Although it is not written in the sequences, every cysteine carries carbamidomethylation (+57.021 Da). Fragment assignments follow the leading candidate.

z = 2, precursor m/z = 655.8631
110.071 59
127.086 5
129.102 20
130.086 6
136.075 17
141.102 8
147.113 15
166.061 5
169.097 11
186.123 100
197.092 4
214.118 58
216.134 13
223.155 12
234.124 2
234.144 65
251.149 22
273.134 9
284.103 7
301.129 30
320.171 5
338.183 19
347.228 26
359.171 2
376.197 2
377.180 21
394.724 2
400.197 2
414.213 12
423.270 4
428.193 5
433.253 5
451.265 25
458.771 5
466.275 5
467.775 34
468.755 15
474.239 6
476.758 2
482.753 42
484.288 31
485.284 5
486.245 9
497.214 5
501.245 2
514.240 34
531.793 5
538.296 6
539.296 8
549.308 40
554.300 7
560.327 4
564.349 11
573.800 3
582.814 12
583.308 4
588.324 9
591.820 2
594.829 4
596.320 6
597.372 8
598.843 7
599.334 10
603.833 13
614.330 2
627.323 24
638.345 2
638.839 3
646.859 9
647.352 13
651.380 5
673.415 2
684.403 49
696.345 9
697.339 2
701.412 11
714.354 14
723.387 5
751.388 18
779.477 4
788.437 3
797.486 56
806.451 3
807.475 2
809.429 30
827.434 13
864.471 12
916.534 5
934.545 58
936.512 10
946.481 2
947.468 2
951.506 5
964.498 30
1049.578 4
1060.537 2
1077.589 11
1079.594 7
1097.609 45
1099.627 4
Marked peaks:
m/z 110.071: H immonium
m/z 129.102: y1-H2O
m/z 130.086: y1-NH3
m/z 136.075: Y immonium
m/z 147.113: y1
m/z 186.123: a2
m/z 197.092: b2-NH3
m/z 214.118: b2
m/z 216.134: y2-H2O
m/z 223.155: int HL-CO
m/z 234.144: y2
m/z 251.149: int HL
m/z 273.134: int YH-CO
m/z 301.129: int YH
m/z 320.171: int HLS-H2O
m/z 338.183: int HLS
m/z 347.228: y3
m/z 359.171: b3-H2O
m/z 377.180: b3
m/z 400.197: int VYH
m/z 414.213: int YHL
m/z 451.265: int HLSI
m/z 458.771: y8-H2O^2
m/z 466.275: y4-H2O
m/z 467.775: y8^2
m/z 474.239: b8-NH3^2
m/z 482.753: b8^2
m/z 484.288: y4
m/z 486.245: a4
m/z 497.214: b4-NH3
m/z 501.245: int YHLS
m/z 514.240: b4
m/z 539.296: b9^2
m/z 549.308: y9^2
m/z 573.800: b10-H2O^2
m/z 582.814: b10^2
m/z 597.372: y5
m/z 598.843: y10^2
m/z 627.323: b5
m/z 646.859: precursor-H2O^2
m/z 647.352: precursor-NH3^2
m/z 684.403: y6
m/z 696.345: b6-H2O
m/z 714.354: b6
m/z 779.477: y7-H2O
m/z 797.486: y7
m/z 809.429: b7-H2O
m/z 827.434: b7
m/z 916.534: y8-H2O
m/z 934.545: y8
m/z 946.481: b8-H2O
m/z 947.468: b8-NH3
m/z 964.498: b8
m/z 1077.589: b9
m/z 1079.594: y9-H2O
m/z 1097.609: y9
Shortlist:
1. NVYHLSIHISK (0.99)
Mods: none | Chemical formula: C60H95N17O16 | Calculated monoisotopic mass: 1309.7143 Da | Mass error: -2.0 ppm | Intensity explained: 82% | Protein match: PITH domain-containing protein 1 (PITHD1, Q9GZP4) | Organism: Homo sapiens | Residues the ladder does not order: none

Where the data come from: The sample analysed here came from Homo sapiens. The experiment used HCD for fragmentation.